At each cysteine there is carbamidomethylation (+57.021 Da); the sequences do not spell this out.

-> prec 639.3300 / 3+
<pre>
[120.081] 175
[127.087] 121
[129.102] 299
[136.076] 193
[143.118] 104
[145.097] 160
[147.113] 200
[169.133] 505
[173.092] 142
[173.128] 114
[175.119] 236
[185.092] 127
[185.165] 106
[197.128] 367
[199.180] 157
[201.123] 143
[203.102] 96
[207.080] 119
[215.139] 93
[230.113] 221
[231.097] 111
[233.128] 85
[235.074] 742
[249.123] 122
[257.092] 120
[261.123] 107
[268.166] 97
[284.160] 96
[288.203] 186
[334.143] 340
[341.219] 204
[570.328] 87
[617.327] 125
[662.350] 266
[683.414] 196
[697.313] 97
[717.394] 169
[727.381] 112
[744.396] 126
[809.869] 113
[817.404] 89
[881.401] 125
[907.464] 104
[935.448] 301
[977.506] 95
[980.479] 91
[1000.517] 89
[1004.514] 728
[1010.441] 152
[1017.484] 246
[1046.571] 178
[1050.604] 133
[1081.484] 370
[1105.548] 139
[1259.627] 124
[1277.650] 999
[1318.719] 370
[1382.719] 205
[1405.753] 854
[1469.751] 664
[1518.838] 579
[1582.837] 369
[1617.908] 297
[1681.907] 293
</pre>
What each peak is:
175.119  y(1) +R
1050.604  y(9)
1382.719  y(12) +GQM(+15.99)
1469.751  y(13) +S
1582.837  y(14) +L
1681.907  y(15) +V
235.074  b(2) +AM(+31.99)
334.143  b(3) +V
1318.719  y(12)-CH4SO
1405.753  y(13)-CH4SO
1518.838  y(14)-CH4SO
1617.908  y(15)-CH4SO
207.080  a(2)
Peptide call: AM(+31.99)VLSGQM(+15.99)PVESLPRPR (possible)

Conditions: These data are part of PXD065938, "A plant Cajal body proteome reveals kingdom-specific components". The sample was prepared from Nicotiana benthamiana. Experimental condition: material: leaf nuclear fractions and isolated Cajal bodies; extract: fluorescence-activated sorted nuclei and particles, crosslink reversed; method: label-free, Orbitrap Exploris 480, top20 HCD; pooled peak list. Digestion enzyme: trypsin. The software merged each recognised isotope cluster into one peak at charge 1.